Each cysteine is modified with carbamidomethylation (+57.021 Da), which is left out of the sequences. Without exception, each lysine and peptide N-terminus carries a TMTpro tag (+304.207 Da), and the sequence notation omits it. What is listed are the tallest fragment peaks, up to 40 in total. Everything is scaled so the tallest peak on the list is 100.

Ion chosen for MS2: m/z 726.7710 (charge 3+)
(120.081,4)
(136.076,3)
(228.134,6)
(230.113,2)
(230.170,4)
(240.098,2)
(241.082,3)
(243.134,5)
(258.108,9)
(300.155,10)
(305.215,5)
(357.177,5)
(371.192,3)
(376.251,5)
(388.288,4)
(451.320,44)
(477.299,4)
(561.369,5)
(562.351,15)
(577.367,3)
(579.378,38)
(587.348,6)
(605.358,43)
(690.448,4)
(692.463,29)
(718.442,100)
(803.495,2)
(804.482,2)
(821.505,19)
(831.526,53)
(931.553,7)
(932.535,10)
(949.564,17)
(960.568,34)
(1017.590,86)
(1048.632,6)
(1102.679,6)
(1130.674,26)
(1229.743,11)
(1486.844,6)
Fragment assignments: 718.442 = b4+ | 1017.590 = b7+ | 831.526 = b5+ | 451.320 = y1+ | 605.358 = b3+ | 579.378 = y2+ | 960.568 = b6+ | 692.463 = y3+ | 1130.674 = b8+ | 821.505 = y4+ | 949.564 = y5+ | 562.351 = y2-NH3+ | 1229.743 = b9+ | 932.535 = y5-NH3+ | 300.155 = internal LEG | 258.108 = internal QE | 931.553 = y5-H2O+ | 228.134 = internal VQ | 587.348 = b3-H2O+ | 1048.632 = y6+ | 1102.679 = a8+ | 1486.844 = b11+ | 376.251 = b1+ | 243.134 = internal LE | 561.369 = y2-H2O+ | 305.215 = tag ion | 357.177 = internal VQE | 477.299 = b2+ | 690.448 = a4+ | 371.192 = internal QEL | 577.367 = a3+ | 230.113 = internal TQ | 240.098 = internal QE-H2O | 803.495 = y4-H2O+ | 804.482 = y4-NH3+
Likeliest peptide: ATQLLEGLVQELQK
Probability correct: 0.99
Chemical formula: C85[13C]14H170N20[15N]4O29; Monoisotopic mass: 2177.2917 Da; Mass error: -0.2 ppm; Share of listed intensity explained: 97%; Cleavages seen: 13 of 13

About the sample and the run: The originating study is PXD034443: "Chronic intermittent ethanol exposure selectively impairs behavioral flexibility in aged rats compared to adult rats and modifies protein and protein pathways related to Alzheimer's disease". In terms of species, the sample is from Rattus norvegicus. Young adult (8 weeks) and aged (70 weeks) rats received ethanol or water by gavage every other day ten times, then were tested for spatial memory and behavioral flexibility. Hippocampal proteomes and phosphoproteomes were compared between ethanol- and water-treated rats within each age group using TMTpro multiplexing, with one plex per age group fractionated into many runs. The sample: material: hippocampus; time: young adult (8 weeks old at start); tmt mix: ethanol gavage and water gavage rats; fraction: 13. For digestion, trypsin was used. Note that the instrument was Q Exactive HF.